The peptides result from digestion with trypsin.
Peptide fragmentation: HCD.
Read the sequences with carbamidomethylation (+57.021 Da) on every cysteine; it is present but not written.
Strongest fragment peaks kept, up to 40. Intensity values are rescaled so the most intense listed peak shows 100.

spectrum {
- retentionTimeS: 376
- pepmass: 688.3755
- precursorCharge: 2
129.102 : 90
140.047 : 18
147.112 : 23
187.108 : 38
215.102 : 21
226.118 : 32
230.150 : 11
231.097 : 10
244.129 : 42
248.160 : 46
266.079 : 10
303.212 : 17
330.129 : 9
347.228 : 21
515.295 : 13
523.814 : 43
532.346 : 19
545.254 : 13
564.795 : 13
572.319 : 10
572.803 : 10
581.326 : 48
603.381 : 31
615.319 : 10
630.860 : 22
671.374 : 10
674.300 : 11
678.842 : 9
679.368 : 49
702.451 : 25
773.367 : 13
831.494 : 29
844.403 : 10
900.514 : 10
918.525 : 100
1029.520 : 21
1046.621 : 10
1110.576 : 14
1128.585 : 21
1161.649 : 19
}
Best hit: DVDKSEVAGKVTK (0.99)
Modifications: none | Theoretical neutral mass: 1374.7355 Da | Matched intensity: 88% | Cleavages seen: 11 of 12 | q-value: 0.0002 | Residues whose order the peaks leave open: G9-K10
Peak identities: 129.102 -> y1-H2O, 147.112 -> y1, 187.108 -> a2, 215.102 -> b2, 230.150 -> y2-H2O, 244.129 -> int(DK), 248.160 -> y2, 330.129 -> b3, 347.228 -> y3, 515.295 -> y10-NH3++, 523.814 -> y10++, 532.346 -> y5, 545.254 -> b5, 564.795 -> b11++, 572.319 -> y11-H2O++, 581.326 -> y11++, 603.381 -> y6, 615.319 -> b12++, 630.860 -> y12++, 674.300 -> b6, 679.368 -> prec-H2O++, 702.451 -> y7, 773.367 -> b7, 831.494 -> y8, 844.403 -> b8, 900.514 -> y9-H2O, 918.525 -> y9, 1029.520 -> b10, 1046.621 -> y10, 1110.576 -> b11-H2O, 1128.585 -> b11, 1161.649 -> y11